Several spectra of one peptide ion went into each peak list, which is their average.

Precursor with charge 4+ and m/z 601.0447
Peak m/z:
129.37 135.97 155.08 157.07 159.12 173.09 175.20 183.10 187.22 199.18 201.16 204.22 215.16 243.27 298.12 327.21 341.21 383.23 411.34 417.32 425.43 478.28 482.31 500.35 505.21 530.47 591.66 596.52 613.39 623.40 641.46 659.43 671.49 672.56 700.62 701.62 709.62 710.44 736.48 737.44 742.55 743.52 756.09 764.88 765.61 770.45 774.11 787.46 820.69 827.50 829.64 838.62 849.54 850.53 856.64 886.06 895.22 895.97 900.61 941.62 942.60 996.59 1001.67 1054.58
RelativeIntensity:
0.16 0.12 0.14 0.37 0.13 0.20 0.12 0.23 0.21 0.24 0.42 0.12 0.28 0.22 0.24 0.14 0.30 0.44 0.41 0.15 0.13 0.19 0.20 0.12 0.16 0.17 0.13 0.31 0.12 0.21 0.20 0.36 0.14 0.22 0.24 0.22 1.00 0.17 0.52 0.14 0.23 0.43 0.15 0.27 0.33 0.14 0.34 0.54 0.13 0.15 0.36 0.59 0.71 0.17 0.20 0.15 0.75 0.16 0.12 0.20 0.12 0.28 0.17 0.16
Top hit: EADIAILEEPEHLNWYHHGK
Conf.: firm
Mods: none | Formula: C109H157N29O33 | Bonds covered: 12 of 19
Interpreted peaks:
y11^2+	709.62
y14^2+	895.22
y13^2+	838.62
b2	201.16
y12^2+	774.11
y3	341.21
b3-H2O	298.12
b2-H2O	183.10
y5-H2O	623.40
b5-H2O	482.31
y5	641.46
a2	173.09
y7	941.62
y4	478.28
y8	1054.58
y6 or a8	827.50
imm(W)	159.12
b6	613.39
b5	500.35
y2	204.22
y7 isotope	942.60
imm(Y)	135.97

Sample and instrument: The sample material stems from Zea mays. Fragmentation = HCD. Low-resolution MS/MS; allow 0.5 m/z on fragment masses.